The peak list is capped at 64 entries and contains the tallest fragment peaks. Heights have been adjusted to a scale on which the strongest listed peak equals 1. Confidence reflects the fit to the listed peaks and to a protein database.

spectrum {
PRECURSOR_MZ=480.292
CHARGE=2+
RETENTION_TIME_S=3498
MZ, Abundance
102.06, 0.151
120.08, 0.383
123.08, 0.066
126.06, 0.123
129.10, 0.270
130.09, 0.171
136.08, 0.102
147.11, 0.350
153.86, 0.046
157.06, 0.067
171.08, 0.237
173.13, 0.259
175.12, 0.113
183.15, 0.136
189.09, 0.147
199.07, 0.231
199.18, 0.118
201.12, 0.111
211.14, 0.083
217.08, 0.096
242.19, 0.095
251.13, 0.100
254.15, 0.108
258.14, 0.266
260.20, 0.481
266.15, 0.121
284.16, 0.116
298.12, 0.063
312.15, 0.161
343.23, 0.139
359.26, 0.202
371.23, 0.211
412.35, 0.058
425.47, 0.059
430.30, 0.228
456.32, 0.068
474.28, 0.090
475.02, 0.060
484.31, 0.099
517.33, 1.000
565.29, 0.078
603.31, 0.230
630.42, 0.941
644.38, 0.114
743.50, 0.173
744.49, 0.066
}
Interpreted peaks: y1 at 147.11, y2 at 260.20, y3 at 359.26, y4 at 430.30, y5 at 517.33, y6 at 630.42, y7 at 743.50, b2 at 217.08, y1-H2O at 129.10, y1-NH3 at 130.09, y2-H2O at 242.19, b2-H2O at 199.07, b3-H2O at 312.15, a1 at 102.06, a2 at 189.09, int(SI-CO) at 173.13, int(SI) at 201.12, int(SAV) at 258.14, int(LSAV) at 371.23
First choice: ESILSAVLK 0.99
Modified residues: none
Formula: C43H78N10O14
Explained intensity: 65%
Cleavages seen: 7 of 8
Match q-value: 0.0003
Observed mass: 958.569 Da
Order not fixed by the main ion series: E1-S2

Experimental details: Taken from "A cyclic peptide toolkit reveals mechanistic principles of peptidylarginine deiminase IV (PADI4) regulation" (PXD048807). In terms of species, the sample is from Mus musculus. Sample conditions: strain: E14 mouse embryonic stem cells; material: cell lysate; genotype: stable expression of human PADI4; extract: cyclic peptide pull-down. Proteins were cut into peptides with trypsin. The fragmentation method was HCD, and the measurements were made on Q Exactive.